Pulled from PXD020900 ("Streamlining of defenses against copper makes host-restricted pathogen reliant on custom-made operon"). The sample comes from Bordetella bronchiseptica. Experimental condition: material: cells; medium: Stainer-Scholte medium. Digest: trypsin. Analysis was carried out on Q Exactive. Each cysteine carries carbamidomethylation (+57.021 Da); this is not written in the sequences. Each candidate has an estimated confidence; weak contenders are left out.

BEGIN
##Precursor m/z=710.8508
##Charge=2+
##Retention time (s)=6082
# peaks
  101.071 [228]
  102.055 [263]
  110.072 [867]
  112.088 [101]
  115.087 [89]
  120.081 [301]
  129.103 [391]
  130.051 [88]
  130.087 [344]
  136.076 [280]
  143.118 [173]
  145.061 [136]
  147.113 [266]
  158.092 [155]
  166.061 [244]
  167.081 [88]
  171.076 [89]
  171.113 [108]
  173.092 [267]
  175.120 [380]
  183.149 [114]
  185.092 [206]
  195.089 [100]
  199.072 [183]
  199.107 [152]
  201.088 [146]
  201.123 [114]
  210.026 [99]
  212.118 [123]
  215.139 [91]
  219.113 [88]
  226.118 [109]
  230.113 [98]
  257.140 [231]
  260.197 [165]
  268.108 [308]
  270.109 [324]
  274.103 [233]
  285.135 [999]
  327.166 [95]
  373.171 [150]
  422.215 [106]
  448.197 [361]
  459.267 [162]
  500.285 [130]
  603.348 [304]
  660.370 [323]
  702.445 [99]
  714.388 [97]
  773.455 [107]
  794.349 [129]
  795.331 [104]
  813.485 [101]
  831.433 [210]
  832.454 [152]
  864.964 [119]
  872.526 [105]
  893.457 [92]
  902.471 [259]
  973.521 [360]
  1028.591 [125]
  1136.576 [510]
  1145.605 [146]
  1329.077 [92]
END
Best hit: FHYAAGTVDLNGR
Conf.: 99%
Alternative assignments: none
Mods: none | Theoretical neutral mass: 1419.6895 Da | Precursor error: -1.7 ppm | Intensity explained: 41% | Bond coverage: 6 of 12 | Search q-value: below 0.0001 | Protein match: PF06097 family protein (L490_0613, A0ABR4RM53) | Residues whose order the peaks leave open: F1-H2, G6-D9, L10-G12
Fragment ions: 285.135 (b(2)) | 110.072 (Imm-H) | 1136.576 (y(11)) | 175.120 (y(1)) | 448.197 (b(3)) | 973.521 (y(10)) | 120.081 (Imm-F) | 136.076 (Imm-Y) | 902.471 (y(9)) | 257.140 (a(2)) | 831.433 (y(8)) | 459.267 (y(4)) | 158.092 (y(1)-NH3) | 373.171 (internal-GTVD) | 112.088 (Imm-R-NH3) | 230.113 (internal-AGT)